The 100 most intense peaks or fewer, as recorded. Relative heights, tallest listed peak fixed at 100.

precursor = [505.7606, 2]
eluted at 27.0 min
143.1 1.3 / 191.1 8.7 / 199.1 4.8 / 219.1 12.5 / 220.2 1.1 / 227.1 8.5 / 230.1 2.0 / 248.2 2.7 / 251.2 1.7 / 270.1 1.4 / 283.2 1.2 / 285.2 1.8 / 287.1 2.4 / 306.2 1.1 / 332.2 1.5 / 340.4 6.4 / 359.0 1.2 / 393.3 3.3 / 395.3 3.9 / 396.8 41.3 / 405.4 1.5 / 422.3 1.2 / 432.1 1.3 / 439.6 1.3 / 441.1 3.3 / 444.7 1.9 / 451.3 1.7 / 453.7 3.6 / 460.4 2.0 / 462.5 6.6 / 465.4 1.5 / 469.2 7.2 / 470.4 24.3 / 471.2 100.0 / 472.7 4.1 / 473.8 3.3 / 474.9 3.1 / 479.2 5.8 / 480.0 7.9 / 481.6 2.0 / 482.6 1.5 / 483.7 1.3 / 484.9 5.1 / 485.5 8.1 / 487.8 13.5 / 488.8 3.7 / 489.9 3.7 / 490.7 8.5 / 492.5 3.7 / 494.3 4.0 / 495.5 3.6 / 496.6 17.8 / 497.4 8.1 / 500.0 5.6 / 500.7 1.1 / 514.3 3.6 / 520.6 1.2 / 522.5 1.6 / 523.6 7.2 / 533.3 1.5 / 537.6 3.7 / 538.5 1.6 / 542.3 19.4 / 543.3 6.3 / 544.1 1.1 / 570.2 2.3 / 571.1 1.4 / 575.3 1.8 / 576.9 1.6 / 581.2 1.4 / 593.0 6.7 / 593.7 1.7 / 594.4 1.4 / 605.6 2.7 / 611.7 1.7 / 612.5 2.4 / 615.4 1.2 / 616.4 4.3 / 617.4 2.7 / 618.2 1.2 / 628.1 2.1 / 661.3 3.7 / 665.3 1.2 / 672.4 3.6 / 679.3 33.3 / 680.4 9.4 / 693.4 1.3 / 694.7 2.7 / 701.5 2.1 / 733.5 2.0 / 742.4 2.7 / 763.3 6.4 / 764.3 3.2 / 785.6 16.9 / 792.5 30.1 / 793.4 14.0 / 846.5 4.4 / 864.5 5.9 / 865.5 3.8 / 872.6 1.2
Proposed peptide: SMLHFFTK (high)
PTMs: none
Formula: C48H71N11O11S
Calculated monoisotopic mass: 1009.5055 Da
Mass error: +1.1 ppm
Matched intensity: 38%
From protein: Anaerobic sulfite reductase subunit AsrB (asrB, A0AAC9W424)
Organism: Eubacterium limosum
Interpreted peaks:
| m/z | ion |
|---|---|
| 191.1 | a2 |
| 219.1 | b2 |
| 230.1 | y2-H2O |
| 248.2 | y2 |
| 395.3 | y3 |
| 396.8 | y6²⁺ |
| 469.2 | b4 |
| 496.6 | precursor-H2O²⁺ |
| 542.3 | y4 |
| 543.3 | y4+i |
| 616.4 | b5 |
| 661.3 | y5-H2O |
| 679.3 | y5 |
| 680.4 | y5+i |
| 763.3 | b6 |
| 764.3 | b6+i |
| 792.5 | y6 |
| 793.4 | y6+i |
| 864.5 | b7 |
| 865.5 | b7+i |

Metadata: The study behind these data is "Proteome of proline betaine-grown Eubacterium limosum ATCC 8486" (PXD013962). Sample origin: Eubacterium limosum. The sample: strain: ATCC 8486; material: cells; medium: defined medium with 50 mM proline betaine; treatment: growth substrate proline betaine. Digestion was done with trypsin. Recorded on Orbitrap Fusion. Expect fragment mass errors of up to 0.5 m/z.